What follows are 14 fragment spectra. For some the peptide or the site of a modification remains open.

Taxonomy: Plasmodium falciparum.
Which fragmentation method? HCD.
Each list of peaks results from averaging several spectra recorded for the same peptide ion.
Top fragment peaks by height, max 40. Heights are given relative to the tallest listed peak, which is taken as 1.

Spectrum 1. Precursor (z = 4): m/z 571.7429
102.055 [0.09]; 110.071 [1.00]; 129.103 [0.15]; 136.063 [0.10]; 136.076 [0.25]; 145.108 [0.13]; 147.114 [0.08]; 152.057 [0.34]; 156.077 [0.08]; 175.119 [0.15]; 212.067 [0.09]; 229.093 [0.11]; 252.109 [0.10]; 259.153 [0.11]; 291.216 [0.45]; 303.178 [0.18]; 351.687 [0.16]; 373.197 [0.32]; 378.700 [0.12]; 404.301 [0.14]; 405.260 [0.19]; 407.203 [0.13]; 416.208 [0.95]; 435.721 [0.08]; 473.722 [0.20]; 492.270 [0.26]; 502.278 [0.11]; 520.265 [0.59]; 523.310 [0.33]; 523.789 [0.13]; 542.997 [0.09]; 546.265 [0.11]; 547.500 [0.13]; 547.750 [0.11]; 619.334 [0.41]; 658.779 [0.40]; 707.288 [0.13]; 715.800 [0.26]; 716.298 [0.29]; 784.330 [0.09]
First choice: [+144.1021]-NNFVHNGES[+79.9663]DDERNEAGR
P(correct): 99%
Other contenders: -
Molecular formula: C85[13C]3H135N31[15N]O38P
Peak assignments: 102.055 immonium E, 110.071 immonium H, 145.108 intact tag, 175.119 y1, 252.109 internal-HN, 259.153 b1, 303.178 y3, 351.687 y6^2+, 373.197 b2, 378.700 b5^2+, 407.203 y7-H2O^2+, 416.208 y7^2+, 435.721 b6^2+, 473.722 y8^2+, 492.270 a3, 520.265 b3, 546.265 y5, 619.334 b4, 658.779 y12-H3PO4^2+, 715.800 y13-H3PO4^2+, 716.298 y13-H3PO4^2+ isotope, 784.330 y14-H3PO4^2+

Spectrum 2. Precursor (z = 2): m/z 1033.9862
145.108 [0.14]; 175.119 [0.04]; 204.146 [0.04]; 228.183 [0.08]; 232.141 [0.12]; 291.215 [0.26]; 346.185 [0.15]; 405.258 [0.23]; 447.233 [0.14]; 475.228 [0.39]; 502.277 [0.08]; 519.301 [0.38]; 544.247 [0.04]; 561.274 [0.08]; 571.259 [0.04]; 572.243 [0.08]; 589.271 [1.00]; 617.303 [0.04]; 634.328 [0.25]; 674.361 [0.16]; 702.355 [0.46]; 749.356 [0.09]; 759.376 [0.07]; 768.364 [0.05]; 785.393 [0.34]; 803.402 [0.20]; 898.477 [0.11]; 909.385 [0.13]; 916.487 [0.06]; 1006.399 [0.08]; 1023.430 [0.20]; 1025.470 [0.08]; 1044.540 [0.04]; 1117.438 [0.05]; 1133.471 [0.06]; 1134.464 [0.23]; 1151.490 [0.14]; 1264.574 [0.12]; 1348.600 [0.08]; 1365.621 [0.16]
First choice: [+144.1021]-SNENITIQNC[+57.0215]DDNNK[+144.1021]
P(correct): 99%
Other contenders: -
Molecular formula: C76[13C]6H135N25[15N]2O33S
Peak assignments: 145.108 intact tag, 204.146 a1, 232.141 b1, 291.215 y1, 346.185 b2, 405.258 y2, 447.233 a3, 475.228 b3, 502.277 y3-NH3, 519.301 y3, 561.274 a4, 571.259 b4-H2O, 572.243 b4-NH3, 589.271 b4, 617.303 y4-NH3, 634.328 y4, 674.361 a5, 702.355 b5, 749.356 y5, 785.393 b6-H2O, 803.402 b6, 898.477 b7-H2O, 909.385 y6, 916.487 b7, 1006.399 y7-NH3, 1023.430 y7, 1025.470 p-NH3^2+, 1044.540 b8, 1133.471 y8-H2O, 1134.464 y8-NH3, 1151.490 y8, 1264.574 y9, 1348.600 y10-NH3, 1365.621 y10

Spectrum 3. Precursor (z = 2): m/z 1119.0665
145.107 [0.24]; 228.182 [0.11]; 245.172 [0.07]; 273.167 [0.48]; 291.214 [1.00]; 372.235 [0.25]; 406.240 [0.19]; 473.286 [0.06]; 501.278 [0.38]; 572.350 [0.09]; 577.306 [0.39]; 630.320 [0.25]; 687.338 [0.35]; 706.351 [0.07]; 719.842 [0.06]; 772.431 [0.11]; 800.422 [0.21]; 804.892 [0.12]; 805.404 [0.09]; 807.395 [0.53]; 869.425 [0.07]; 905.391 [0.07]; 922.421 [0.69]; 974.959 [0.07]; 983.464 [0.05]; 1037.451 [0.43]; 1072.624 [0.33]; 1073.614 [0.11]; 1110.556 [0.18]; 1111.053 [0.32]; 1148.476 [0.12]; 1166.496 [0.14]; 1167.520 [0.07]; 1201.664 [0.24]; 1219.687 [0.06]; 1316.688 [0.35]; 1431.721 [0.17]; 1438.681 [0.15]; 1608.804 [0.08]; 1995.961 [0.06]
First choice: [+144.1021]-QVEEGIK[+144.1021]ENDTEGNDK[+144.1021]
P(correct): 99%
Other contenders: -
Molecular formula: C84[13C]9H153N24[15N]3O36
Peak assignments: 145.107 intact tag, 245.172 a1, 273.167 b1, 291.214 y1, 372.235 b2, 406.240 y2, 473.286 a3, 501.278 b3, 572.350 internal-EGIK[+144.1021], 577.306 y4, 630.320 b4, 687.338 b5, 706.351 y5, 772.431 a6, 800.422 b6, 807.395 y6, 905.391 y7-NH3, 922.421 y7, 1072.624 b7, 1073.614 b7 isotope, 1110.556 p-NH3^2+, 1111.053 p-NH3^2+ isotope, 1148.476 y9-NH3, 1201.664 b8

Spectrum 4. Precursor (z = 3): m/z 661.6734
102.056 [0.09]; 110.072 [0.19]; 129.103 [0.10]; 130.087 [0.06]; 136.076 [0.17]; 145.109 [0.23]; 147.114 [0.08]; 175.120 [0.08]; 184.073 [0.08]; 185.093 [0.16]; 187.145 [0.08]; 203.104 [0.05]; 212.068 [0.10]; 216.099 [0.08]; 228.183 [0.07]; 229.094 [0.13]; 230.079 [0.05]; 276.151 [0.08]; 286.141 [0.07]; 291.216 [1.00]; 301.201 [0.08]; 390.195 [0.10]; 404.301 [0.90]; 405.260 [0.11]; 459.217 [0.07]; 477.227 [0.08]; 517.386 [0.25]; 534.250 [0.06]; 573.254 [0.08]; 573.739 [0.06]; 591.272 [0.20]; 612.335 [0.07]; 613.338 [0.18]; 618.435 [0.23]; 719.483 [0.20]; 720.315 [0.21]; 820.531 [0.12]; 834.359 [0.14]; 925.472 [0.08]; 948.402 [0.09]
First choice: [+144.1021]-MNSNENNNTTTTIIK[+144.1021]
P(correct): 99%
Other contenders: -
Molecular formula: C75[13C]6H139N23[15N]2O30S
Peak assignments: 102.056 immonium E, 145.109 intact tag, 185.093 internal-TT-H2O, 203.104 internal-TT, 216.099 internal-NT, 229.094 internal-NN, 276.151 b1, 291.216 y1, 390.195 b2, 404.301 y2, 459.217 b3-H2O, 477.227 b3, 517.386 y3, 591.272 b4, 618.435 y4, 719.483 y5, 720.315 b5, 820.531 y6, 834.359 b6, 948.402 b7

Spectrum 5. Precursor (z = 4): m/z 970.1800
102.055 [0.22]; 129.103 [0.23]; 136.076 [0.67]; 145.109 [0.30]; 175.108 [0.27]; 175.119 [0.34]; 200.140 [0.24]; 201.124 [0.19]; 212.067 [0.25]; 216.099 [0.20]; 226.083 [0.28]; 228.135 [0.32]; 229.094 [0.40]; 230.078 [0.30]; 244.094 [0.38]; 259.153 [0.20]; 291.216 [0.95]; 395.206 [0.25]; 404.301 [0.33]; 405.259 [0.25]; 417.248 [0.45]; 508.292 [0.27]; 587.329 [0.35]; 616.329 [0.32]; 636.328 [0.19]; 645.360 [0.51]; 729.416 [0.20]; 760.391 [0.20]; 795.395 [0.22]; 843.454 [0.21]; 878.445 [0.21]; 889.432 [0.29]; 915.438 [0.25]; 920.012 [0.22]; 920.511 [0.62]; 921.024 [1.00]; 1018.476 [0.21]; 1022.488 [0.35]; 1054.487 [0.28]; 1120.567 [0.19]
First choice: [+144.1021]-NENLLNENNMDNINM[+15.9949]QEK[+144.1021]S[+79.9663]ETEEDLDLER
P(correct): 40%
Other contenders: [+144.1021]-NENLLNENNMDNINM[+15.9949]QEK[+144.1021]SET[+79.9663]EEDLDLER - 35%; [+144.1021]-NENLLNENNM[+15.9949]DNINMQEK[+144.1021]S[+79.9663]ETEEDLDLER - 15%
Positional isomers that this scan does not fully resolve.
Peak assignments for the first candidate: 102.055 immonium E, 145.109 intact tag, 175.119 y1, 259.153 b1, 417.248 y3, 645.360 y5, 760.391 y6, 795.395 y12-H3PO4^2+, 889.432 y7, 1018.476 y8, 1054.487 y16-H3PO4^2+

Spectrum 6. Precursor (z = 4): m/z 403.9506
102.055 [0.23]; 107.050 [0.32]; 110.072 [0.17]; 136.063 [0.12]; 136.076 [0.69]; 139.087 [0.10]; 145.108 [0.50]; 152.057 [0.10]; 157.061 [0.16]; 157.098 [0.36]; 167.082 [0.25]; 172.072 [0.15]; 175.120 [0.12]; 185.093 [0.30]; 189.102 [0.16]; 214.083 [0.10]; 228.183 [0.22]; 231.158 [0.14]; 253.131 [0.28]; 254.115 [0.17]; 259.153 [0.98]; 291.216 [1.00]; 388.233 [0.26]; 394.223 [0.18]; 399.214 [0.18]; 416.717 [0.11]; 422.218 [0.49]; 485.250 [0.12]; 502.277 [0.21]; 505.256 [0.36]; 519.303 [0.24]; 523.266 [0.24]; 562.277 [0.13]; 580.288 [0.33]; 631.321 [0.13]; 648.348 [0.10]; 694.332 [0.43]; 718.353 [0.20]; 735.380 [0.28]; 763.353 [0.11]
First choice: [+144.1021]-NYTGNSPSENNK[+144.1021]
P(correct): 99%
Other contenders: -
Molecular formula: C61[13C]6H105N19[15N]2O25
Peak assignments: 102.055 immonium E, 136.076 immonium Y, 145.108 intact tag, 157.098 internal-SP-CO, 167.082 internal-SP-H2O, 172.072 internal-GN, 185.093 internal-SP, 231.158 a1, 259.153 b1, 291.216 y1, 388.233 y2-NH3, 394.223 a2, 416.717 y6^2+, 422.218 b2, 502.277 y3-NH3, 505.256 b3-H2O, 519.303 y3, 523.266 b3, 562.277 b4-H2O, 580.288 b4, 631.321 y4-NH3, 648.348 y4, 694.332 b5, 718.353 y5-NH3, 735.380 y5, 763.353 b6-H2O

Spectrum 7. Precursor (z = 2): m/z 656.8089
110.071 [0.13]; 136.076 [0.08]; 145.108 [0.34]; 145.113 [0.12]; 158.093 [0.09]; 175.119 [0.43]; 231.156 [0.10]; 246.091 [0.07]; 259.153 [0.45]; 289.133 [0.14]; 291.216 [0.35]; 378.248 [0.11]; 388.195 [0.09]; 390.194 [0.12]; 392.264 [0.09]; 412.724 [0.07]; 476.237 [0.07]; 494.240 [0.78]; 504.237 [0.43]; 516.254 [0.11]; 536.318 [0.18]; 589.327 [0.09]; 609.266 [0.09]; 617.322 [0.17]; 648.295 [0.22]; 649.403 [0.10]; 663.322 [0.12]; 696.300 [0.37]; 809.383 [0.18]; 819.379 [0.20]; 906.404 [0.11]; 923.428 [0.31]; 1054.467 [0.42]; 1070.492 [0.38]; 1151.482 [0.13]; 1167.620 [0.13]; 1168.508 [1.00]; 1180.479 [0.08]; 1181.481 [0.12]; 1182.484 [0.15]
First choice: [+144.1021]-NMNISDSTMR
P(correct): 99%
Other contenders: -
Molecular formula: C48[13C]3H89N16[15N]O19S2
Peak assignments: 145.108 intact tag, 158.093 y1-NH3, 175.119 y1, 231.156 a1, 246.091 internal-MN, 259.153 b1, 289.133 y2-NH3, 390.194 b2, 476.237 a3, 494.240 y4, 504.237 b3, 589.327 a4, 609.266 y5, 617.322 b4, 648.295 p-NH3^2+, 696.300 y6, 809.383 y7, 819.379 b6, 906.404 b7, 923.428 y8, 1054.467 y9

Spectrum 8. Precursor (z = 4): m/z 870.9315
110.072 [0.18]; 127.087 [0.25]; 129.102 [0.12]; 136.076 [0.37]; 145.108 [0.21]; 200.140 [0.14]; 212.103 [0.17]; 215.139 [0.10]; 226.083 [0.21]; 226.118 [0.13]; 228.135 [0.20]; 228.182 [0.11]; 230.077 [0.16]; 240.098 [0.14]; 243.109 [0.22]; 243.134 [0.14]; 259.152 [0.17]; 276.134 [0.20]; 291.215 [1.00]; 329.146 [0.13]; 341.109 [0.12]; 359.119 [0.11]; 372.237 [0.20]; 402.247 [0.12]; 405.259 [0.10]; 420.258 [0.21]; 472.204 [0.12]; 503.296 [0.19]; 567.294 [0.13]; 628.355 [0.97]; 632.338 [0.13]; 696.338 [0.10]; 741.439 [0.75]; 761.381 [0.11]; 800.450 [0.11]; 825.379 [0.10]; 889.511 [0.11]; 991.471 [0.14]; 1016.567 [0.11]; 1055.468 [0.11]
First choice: [+144.1021]-NIQQIFQQNILENDVLNQETEEEM[+15.9949]EK[+144.1021]
P(correct): 90%
Other contenders: -
Molecular formula: C142[13C]6H238N38[15N]2O54S
Peak assignments: 145.108 intact tag, 200.140 internal-NI-CO, 215.139 internal-LE-CO, 228.135 internal-NI, 230.077 internal-ND, 243.109 internal-QN, 243.134 internal-LE, 259.152 b1, 276.134 internal-FQ, 291.215 y1, 329.146 internal-NDV, 341.109 internal-END-H2O, 359.119 internal-END, 372.237 b2, 402.247 y2-H2O, 420.258 y2, 472.204 internal-LEND, 503.296 y3-CH4SO, 567.294 y3, 628.355 b4, 632.338 y4-CH4SO, 696.338 y4, 741.439 b5, 761.381 y5-CH4SO, 825.379 y5, 991.471 y7-CH4SO, 1016.567 b7, 1055.468 y7

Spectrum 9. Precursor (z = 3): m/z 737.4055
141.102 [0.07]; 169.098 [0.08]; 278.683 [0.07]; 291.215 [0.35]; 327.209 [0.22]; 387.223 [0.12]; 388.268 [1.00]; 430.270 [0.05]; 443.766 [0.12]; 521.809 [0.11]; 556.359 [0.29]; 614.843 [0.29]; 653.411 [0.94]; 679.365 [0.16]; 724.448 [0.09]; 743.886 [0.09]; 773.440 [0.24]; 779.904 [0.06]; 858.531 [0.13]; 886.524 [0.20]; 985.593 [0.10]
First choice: [+144.1021]-RSASVAGIVGADEEAPPAPK[+144.1021]
P(correct): 99%
Other contenders: -
Molecular formula: C90[13C]6H160N26[15N]2O31
Peak assignments: 141.102 internal-AP-CO, 169.098 internal-AP, 278.683 y4^2+, 291.215 y1, 327.209 y5^2+, 387.223 b7^2+, 388.268 y2, 443.766 b8^2+, 521.809 b10^2+, 556.359 y4, 614.843 b12^2+, 653.411 y5, 679.365 b13^2+, 724.448 y6, 743.886 b14^2+, 773.440 b7, 858.531 a8, 886.524 b8, 985.593 b9

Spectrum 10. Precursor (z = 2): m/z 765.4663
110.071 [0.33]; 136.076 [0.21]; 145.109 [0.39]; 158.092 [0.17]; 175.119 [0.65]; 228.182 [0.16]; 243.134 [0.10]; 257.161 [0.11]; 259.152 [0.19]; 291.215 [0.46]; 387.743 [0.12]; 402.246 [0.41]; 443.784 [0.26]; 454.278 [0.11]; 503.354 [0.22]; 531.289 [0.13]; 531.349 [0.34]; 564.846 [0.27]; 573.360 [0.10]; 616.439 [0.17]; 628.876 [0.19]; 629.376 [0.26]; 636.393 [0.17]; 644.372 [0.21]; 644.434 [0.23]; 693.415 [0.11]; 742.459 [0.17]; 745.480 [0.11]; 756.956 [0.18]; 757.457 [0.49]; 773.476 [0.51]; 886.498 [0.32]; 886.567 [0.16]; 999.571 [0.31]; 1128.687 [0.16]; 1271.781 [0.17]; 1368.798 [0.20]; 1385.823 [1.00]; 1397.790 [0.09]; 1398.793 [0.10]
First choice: [+144.1021]-NK[+144.1021]LEILEQVR
P(correct): 99%
Other contenders: -
Molecular formula: C62[13C]6H120N18[15N]2O19
Peak assignments: 145.109 intact tag, 158.092 y1-NH3, 175.119 y1, 243.134 internal-LE, 257.161 y2-NH3, 259.152 b1, 402.246 y3, 443.784 b5^2+, 503.354 a2, 531.289 y4, 531.349 b2, 564.846 b7^2+, 616.439 a3, 628.876 b8^2+, 629.376 b8^2+ isotope, 636.393 y9^2+, 644.372 y5, 644.434 b3, 745.480 a4, 756.956 p-NH3^2+, 757.457 y6, 773.476 b4, 886.498 y7, 886.567 b5, 1128.687 b7, 1271.781 y9

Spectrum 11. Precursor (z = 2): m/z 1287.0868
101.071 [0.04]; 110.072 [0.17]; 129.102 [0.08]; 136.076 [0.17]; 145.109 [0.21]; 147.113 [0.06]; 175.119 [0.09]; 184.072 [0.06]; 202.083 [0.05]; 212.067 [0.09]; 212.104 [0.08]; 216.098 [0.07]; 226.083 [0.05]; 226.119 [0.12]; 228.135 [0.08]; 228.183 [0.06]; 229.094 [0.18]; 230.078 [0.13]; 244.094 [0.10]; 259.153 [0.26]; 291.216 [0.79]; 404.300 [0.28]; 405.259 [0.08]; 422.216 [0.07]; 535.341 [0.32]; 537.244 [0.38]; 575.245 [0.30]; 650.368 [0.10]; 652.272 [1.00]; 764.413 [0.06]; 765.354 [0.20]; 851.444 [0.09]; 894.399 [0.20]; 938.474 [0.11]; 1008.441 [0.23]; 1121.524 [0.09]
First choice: [+144.1021]-NYDDIENLGDNNNSSNDMLK[+144.1021]
P(correct): 99%
Other contenders: -
Molecular formula: C99[13C]6H165N29[15N]2O42S
Peak assignments: 136.076 immonium Y, 145.109 intact tag, 184.072 internal-NS-H2O, 202.083 internal-NS, 216.098 internal-EN-CO, 226.083 internal-EN-H2O, 228.135 internal-NL, 229.094 internal-NN, 230.078 internal-DN, 244.094 internal-EN, 259.153 b1, 291.216 y1, 404.300 y2, 422.216 b2, 535.341 y3, 537.244 b3, 650.368 y4, 652.272 b4, 764.413 y5, 765.354 b5, 851.444 y6, 894.399 b6, 938.474 y7, 1008.441 b7, 1121.524 b8

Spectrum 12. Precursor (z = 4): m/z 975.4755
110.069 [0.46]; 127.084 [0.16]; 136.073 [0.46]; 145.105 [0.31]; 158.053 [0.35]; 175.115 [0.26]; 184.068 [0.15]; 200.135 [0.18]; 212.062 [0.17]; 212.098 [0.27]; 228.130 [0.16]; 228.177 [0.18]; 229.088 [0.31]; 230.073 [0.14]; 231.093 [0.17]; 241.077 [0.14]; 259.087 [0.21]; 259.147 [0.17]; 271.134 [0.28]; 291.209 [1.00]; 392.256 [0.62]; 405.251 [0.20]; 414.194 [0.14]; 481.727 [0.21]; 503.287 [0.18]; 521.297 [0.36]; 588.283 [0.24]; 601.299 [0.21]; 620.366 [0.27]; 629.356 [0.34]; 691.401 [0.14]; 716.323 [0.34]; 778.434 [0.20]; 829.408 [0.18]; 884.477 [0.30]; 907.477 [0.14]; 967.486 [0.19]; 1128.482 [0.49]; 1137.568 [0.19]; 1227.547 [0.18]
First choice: [+144.1021]-NIHNM[+15.9949]GYVDNNNINQDDPNLADGLK[+144.1021]GGLPGMQR
P(correct): 60%
Other contenders: other - 40%
Peak assignments: 110.069 immonium H, 136.073 immonium Y, 145.105 intact tag, 175.115 y1, 228.130 internal-GGL, 259.147 b1, 414.194 b6^2+, 588.283 y5, 629.356 y11^2+, 884.477 y16^2+

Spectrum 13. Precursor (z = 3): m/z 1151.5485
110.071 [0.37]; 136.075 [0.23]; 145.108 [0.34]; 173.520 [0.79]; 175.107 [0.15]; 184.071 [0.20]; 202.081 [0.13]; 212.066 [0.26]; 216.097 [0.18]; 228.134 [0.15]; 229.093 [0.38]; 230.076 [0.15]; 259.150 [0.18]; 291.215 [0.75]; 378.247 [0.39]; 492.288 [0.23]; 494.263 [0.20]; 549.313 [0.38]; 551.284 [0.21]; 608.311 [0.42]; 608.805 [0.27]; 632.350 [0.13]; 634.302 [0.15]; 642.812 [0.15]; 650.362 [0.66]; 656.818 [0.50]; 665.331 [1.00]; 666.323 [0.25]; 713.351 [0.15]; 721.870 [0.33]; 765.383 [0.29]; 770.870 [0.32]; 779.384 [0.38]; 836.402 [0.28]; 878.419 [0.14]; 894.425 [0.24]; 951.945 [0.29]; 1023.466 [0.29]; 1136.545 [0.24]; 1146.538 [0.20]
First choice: [+144.1021]-NK[+144.1021]NNNNNNNIDNTELNGMIEEDTGNSK[+144.1021]
P(correct): 99%
Other contenders: -
Molecular formula: C129[13C]9H226N43[15N]3O55S
Peak assignments: 145.108 intact tag, 184.071 internal-NS-H2O, 202.081 internal-NS, 216.097 internal-NT, 228.134 internal-NI, 229.093 internal-NN, 230.076 internal-DN, 259.150 b1, 291.215 y1, 378.247 y2, 492.288 y3, 494.263 b6^2+, 549.313 y4, 551.284 b7^2+, 608.311 b8^2+, 608.805 b8^2+ isotope, 632.350 y5-H2O, 634.302 y10^2+, 650.362 y5, 656.818 b9-NH3^2+, 665.331 b9^2+, 713.351 b10-NH3^2+, 721.870 b10^2+, 765.383 y6, 770.870 b11-NH3^2+, 779.384 b11^2+, 836.402 b12^2+, 878.419 b13-NH3^2+, 894.425 y7, 1023.466 y8, 1136.545 y9

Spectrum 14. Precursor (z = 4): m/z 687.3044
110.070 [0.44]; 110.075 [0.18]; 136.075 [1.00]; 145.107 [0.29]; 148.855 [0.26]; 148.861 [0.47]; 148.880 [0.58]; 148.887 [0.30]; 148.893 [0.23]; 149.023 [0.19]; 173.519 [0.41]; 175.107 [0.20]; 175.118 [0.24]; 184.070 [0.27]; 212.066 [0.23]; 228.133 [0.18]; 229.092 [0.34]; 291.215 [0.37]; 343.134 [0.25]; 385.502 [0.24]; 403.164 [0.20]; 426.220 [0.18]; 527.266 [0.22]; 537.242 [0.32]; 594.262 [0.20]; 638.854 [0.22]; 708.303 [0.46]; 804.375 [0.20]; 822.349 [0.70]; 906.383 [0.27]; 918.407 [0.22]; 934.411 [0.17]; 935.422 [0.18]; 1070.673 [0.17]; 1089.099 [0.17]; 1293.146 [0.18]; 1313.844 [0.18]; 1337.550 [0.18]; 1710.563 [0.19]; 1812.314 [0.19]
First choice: [+144.1021]-NYDGNNIYDTNANNTNYNTHNR
P(correct): 90%
Other contenders: -
Molecular formula: C110[13C]3H164N37[15N]O43
Peak assignments: 110.070 immonium H, 136.075 immonium Y, 145.107 intact tag, 175.118 y1, 228.133 internal-NI, 229.092 internal-NN, 426.220 y3, 527.266 y4, 537.242 b3, 594.262 b4, 708.303 b5, 804.375 y6, 822.349 b6, 906.383 y15^2+, 918.407 y7, 935.422 b7